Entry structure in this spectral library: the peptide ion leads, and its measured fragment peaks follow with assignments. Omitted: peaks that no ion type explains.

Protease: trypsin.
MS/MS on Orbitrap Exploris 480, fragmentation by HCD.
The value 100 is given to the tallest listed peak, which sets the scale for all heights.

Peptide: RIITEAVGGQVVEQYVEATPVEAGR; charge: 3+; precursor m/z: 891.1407
	115.05;8 internal GG
	129.07;6 internal AG
	136.08;21 Imm-Y
	175.12;9 y1
	186.09;7 internal GQ
	199.14;6 internal VV
	229.12;17 internal VE
	232.14;10 y2
	240.10;12 internal EQ-H2O
	243.11;21 internal GGQ
	258.11;11 internal EQ
	303.18;16 y3
	314.67;7 y6++
	342.18;12 internal VGGQ
	357.18;16 internal VEQ
	383.28;7 b3
	420.75;9 b8++
	432.22;12 y4
	449.26;7 b9++
	513.29;21 b10++
	562.82;36 b11++
	612.36;13 b12++
	612.86;15 b12++ M+1
	613.37;15 b5
	628.34;95 y6
	676.88;9 b13++
	684.40;26 b6
	729.39;55 y7
	755.48;8 a7
	782.41;6 y8-H2O
	783.47;66 b7
	800.42;67 y8
	822.44;13 b15++
	840.49;13 b8
	897.52;8 b9
	911.46;10 y9-H2O
	929.47;100 y9
	1025.57;56 b10
	1028.53;78 y10
	1096.65;14 a11
	1124.64;52 b11
	1191.60;40 y11
	1195.71;9 a12
	1223.71;28 b12
	1319.65;14 y12
	1320.66;18 y12 M+1
	1352.75;26 b13
	1430.70;5 y13-H2O
	1448.70;19 y13
	1449.70;25 y13 M+1
	1480.81;12 b14
	1481.81;17 b14 M+1
	1547.77;7 y14
	1548.77;12 y14 M+1
ID confidence: high, 99%

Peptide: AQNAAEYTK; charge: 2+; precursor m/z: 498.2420
	129.10;32 y1-H2O
	147.11;24 y1
	183.08;64 b2-NH3
	200.10;87 b2
	248.16;16 y2
	314.15;12 b3
	386.17;14 internal NAAE
	411.22;47 y3
	540.27;34 y4
	611.30;36 y5
	682.34;39 y6
	779.35;19 y7-NH3
	796.38;100 y7
	907.41;22 y8-NH3
ID confidence: high, 99%

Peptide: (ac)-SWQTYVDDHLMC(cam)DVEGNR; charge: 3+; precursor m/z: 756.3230
	110.07;14 Imm-H
	136.08;17 Imm-Y
	159.09;100 Imm-W
	175.12;8 y1
	230.11;7 internal QT
	237.12;9 internal TY-CO
	253.09;6 internal DH
	265.12;9 internal TY
	298.12;37 b2-H2O
	315.14;17 internal WQ
	316.13;6 b2
	346.18;15 y3
	444.19;7 b3
	475.23;15 y4
	481.20;7 internal DDHL
	527.22;7 b4-H2O
	545.24;10 b4
	574.30;19 y5
	615.77;16 y10++
	673.28;13 y11++
	689.32;11 y6
	730.80;15 y12++
	780.33;22 y13++
	849.35;34 y7
	861.86;26 y14++
	903.38;7 y15-H2O++
	912.39;46 y15++
	967.41;8 y16-H2O++
	967.91;21 y16-NH3++
	980.39;56 y8
	1093.47;29 y9
	1230.54;9 y10
	1460.59;12 y12
	1559.66;5 y13
ID confidence: high, 99%

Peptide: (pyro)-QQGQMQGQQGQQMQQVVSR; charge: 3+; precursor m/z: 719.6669
	175.12;17 y1
	186.09;42 internal QG
	212.10;13 a2
	223.07;4 b2-NH3
	240.10;74 b2
	257.12;7 internal QQ
	260.11;15 internal QM
	262.15;48 y2
	297.12;44 b3
	314.15;64 internal QGQ
	317.13;7 internal GQM
	349.70;4 y6-H2O++
	361.22;42 y3
	388.16;5 internal QMQ
	397.18;13 a4
	407.17;8 b4-H2O
	408.15;17 b4-NH3
	425.18;100 b4
	442.20;6 internal QGQQ
	445.19;11 internal QGQM
	460.29;31 y4
	479.25;10 y8-H2O++
	538.21;5 b5-H2O
	539.19;6 b5-NH3
	543.28;5 y9-H2O++
	556.22;45 b5
	571.32;4 y5-NH3
	588.35;44 y5
	635.82;11 y11-H2O++
	684.28;10 b6
	699.38;10 y6-NH3
	716.40;64 y6
	724.27;6 b7-NH3
	741.30;17 b7
	792.39;8 y14-H2O++
	830.42;5 y7-NH3
	847.44;65 y7
	869.36;7 b8
	958.48;13 y8-NH3
	975.50;56 y8
	997.41;6 b9
	1054.44;5 b10
	1103.56;10 y9
	1143.56;10 y10-NH3
	1160.58;31 y10
	1271.61;5 y11-NH3
	1288.64;10 y11
ID confidence: high, 99%

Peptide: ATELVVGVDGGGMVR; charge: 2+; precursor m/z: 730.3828
	145.10;4 a2
	155.08;10 b2-H2O
	173.09;10 b2
	175.12;8 y1
	185.16;2 internal LV-CO
	199.14;1 internal VV
	213.09;2 internal TE-H2O
	213.16;4 internal LV
	215.14;4 internal EL-CO
	225.12;2 internal EL-H2O
	231.10;4 internal TE
	243.13;9 internal EL
	284.12;29 b3-H2O
	302.13;32 b3
	324.19;3 internal ELV-H2O
	326.17;2 internal TEL-H2O
	342.20;4 internal ELV
	344.18;7 internal TEL
	371.19;4 internal VGVD
	387.22;7 a4
	397.21;7 b4-H2O
	415.22;31 b4
	443.25;4 internal TELV
	486.29;8 a5
	496.28;9 b5-H2O
	514.29;15 b5
	519.27;2 y5
	571.31;3 y12-NH3++
	576.29;34 y6
	595.35;2 b6-H2O
	652.36;2 b7-H2O
	670.38;2 b7
	691.32;25 y7
	790.39;14 y8
	829.40;2 y9-H2O
	830.39;2 y9-NH3
	847.41;98 y9
	928.46;2 y10-H2O
	929.45;2 y10-NH3
	946.48;100 y10
	1045.54;36 y11
	1158.63;8 y12
	1287.67;2 y13
ID confidence: high, 99%